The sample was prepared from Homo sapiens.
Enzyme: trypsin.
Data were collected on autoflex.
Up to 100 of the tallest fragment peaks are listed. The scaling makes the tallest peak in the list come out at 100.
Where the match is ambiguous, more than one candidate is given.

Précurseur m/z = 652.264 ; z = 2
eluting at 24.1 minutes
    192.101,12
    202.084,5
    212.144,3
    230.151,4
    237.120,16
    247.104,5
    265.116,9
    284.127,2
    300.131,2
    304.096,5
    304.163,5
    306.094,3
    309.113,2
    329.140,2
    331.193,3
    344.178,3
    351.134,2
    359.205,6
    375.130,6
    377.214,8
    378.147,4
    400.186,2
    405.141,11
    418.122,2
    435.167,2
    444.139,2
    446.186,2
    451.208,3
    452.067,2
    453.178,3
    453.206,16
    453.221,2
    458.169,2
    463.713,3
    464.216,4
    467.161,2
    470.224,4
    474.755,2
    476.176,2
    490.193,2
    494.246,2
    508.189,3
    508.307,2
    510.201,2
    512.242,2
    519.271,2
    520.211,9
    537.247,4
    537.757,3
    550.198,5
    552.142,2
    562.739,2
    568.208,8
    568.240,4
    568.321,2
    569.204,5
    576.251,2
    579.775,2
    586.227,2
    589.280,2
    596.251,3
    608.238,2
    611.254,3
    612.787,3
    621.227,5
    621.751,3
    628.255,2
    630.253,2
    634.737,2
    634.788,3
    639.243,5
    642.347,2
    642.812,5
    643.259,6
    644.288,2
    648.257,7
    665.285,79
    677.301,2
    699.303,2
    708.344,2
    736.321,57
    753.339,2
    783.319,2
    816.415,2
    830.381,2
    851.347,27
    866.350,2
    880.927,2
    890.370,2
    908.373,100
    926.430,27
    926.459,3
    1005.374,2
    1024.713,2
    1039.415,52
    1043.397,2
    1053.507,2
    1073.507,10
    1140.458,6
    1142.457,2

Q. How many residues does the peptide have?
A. Residue count: 11.

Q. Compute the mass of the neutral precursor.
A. The calculation (m/z − 1.00728) × 2 returns 1302.513 Da.

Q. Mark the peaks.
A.
- a2, 237.12
- b2-18, 247.10
- b2, 265.12
- int MGD, 304.10
- int MGDA, 375.13
- b3-18, 378.15
- int TMGD, 405.14
- b4-18, 435.17
- y8-17^2, 446.19
- b4, 453.18
- y3, 453.21
- y9^2, 520.21
- b5-18, 550.20
- b5, 568.21
- y4, 568.24
- b6-18, 621.23
- b6, 639.24
- p-18^2, 643.26
- y5-17, 648.26
- y5, 665.29
- y6, 736.32
- y7, 851.35
- y8-18, 890.37
- y8, 908.37
- y9, 1039.42
- y10, 1140.46

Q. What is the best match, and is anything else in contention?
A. YTMGDAPDYDR (99%)

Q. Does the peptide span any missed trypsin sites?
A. Missed cleavages: none.

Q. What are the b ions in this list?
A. b2, b4, b5 and b6.

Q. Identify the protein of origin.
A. Glutathione S-transferase Mu 4 (GSTM4, Q03013), residues 33 to 43; it is shared, with other genes numbering 2.